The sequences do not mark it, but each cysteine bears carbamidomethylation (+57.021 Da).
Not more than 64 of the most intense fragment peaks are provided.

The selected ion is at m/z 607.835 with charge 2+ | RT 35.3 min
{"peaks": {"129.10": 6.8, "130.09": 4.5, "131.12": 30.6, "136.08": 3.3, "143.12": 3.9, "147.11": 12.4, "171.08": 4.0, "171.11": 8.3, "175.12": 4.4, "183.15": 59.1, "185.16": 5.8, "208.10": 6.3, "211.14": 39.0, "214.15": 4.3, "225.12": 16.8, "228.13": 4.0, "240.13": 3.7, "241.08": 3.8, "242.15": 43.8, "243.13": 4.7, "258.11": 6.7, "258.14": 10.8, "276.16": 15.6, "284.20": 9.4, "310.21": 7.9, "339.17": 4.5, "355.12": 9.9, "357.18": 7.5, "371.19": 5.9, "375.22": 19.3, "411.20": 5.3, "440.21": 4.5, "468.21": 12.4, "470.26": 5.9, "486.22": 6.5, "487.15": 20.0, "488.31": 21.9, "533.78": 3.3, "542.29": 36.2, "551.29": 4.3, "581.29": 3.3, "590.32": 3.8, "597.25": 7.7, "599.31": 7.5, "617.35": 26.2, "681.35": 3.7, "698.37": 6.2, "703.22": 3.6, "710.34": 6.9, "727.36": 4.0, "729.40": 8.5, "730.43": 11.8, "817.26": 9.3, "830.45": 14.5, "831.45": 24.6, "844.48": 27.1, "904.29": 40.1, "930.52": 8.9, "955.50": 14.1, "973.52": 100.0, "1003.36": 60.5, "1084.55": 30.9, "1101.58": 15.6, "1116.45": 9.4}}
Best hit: IQENLELVEK (99%)
Modifications: none
Protein match: C-1-tetrahydrofolate synthase, cytoplasmic (MTHFD1, P11586)
Location: 724-733
Taxon: Homo sapiens
Precursor neutral mass: 1213.655 Da
Termini: one end was not made by the enzyme
Order taken from the database: none
Peaks accounted for: 129.10 [y1-H2O], 130.09 [y1-NH3], 147.11 [y1], 214.15 [a2], 225.12 [b2-NH3], 228.13 [internal NL], 242.15 [b2], 243.13 [internal LE], 258.11 [internal QE], 258.14 [y2-H2O], 276.16 [y2], 339.17 [internal ENL-H2O], 357.18 [internal ENL], 371.19 [b3], 375.22 [y3], 468.21 [b4-NH3], 470.26 [internal NLEL], 486.22 [internal ENLE], 488.31 [y4], 542.29 [y9-H2O(2+)], 551.29 [y9(2+)], 581.29 [b5-NH3], 617.35 [y5], 710.34 [b6-NH3], 727.36 [b6], 730.43 [y6], 844.48 [y7], 973.52 [y8], 1084.55 [y9-NH3], 1101.58 [y9]

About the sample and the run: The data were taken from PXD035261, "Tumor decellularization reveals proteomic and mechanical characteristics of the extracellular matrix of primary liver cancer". The sample was taken from Homo sapiens. The study characterizes the extracellular matrix of primary liver cancers (hepatocellular carcinoma and cholangiocarcinoma) by decellularizing tumor and adjacent liver tissue and profiling the matrix proteome, alongside mechanical testing. Tumor and adjacent non-tumor matrix scaffolds from patients were analyzed by label-free proteomics, some with repeat injections. The proteins were cleaved with trypsin. Fragment spectra were generated by HCD and measured on Orbitrap Fusion Lumos.